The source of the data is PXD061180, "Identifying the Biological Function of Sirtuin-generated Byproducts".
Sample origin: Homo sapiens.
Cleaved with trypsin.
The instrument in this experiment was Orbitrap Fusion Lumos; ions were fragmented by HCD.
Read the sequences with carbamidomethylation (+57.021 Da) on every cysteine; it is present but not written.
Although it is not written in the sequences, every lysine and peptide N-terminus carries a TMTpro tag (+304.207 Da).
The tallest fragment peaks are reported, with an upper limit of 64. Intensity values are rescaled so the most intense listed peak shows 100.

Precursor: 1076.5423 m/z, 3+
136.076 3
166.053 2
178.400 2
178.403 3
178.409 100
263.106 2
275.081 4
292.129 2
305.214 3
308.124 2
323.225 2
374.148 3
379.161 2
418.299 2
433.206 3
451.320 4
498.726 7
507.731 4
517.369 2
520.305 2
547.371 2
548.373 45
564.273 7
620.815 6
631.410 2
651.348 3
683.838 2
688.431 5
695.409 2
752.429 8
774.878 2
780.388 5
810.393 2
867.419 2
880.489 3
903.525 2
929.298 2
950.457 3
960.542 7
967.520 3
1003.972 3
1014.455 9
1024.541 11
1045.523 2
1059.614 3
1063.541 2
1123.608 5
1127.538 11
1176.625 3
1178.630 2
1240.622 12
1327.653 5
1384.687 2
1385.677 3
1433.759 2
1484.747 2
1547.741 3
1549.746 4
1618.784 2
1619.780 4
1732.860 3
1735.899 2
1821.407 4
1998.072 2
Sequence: SQMESM[+15.9949]LISGYALNCVVGSQGM[+15.9949]PK
Match probability: 0.99
Alternative assignments: nothing close
Mods: oxidation on M6 and oxidation on M22
Molecular formula: C124[13C]14H229N31[15N]4O44S4
Calculated monoisotopic mass: 3226.5992 Da
Precursor error: +1.8 ppm
Bonds covered: 19 of 23
Protein match: T-complex protein 1 subunit alpha (TCP1, P17987)
Protein's organism: Homo sapiens
Assignments: 136.08 (imm Y) | 292.13 (internal-GYA) | 305.21 (tag ion) | 308.12 (internal-SGY) | 374.15 (internal-NCV) | 379.16 (internal-SGYA) | 451.32 (y1) | 520.31 (b2) | 548.37 (y2) | 631.41 (y3-CH4SO) | 651.35 (b3) | 688.43 (y4-CH4SO) | 695.41 (y3) | 752.43 (y4) | 780.39 (b4) | 867.42 (b5) | 880.49 (y5) | 903.53 (y6-CH4SO) | 950.46 (b6-CH4SO) | 960.54 (y7-CH4SO) | 967.52 (y6) | 1014.46 (b6) | 1024.54 (y7) | 1059.61 (y8-CH4SO) | 1063.54 (b7-CH4SO) | 1123.61 (y8) | 1127.54 (b7) | 1176.63 (b8-CH4SO) | 1240.62 (b8) | 1327.65 (b9) | 1384.69 (b10) | 1547.74 (b11) | 1618.78 (b12) | 1619.78 (b12 iso1)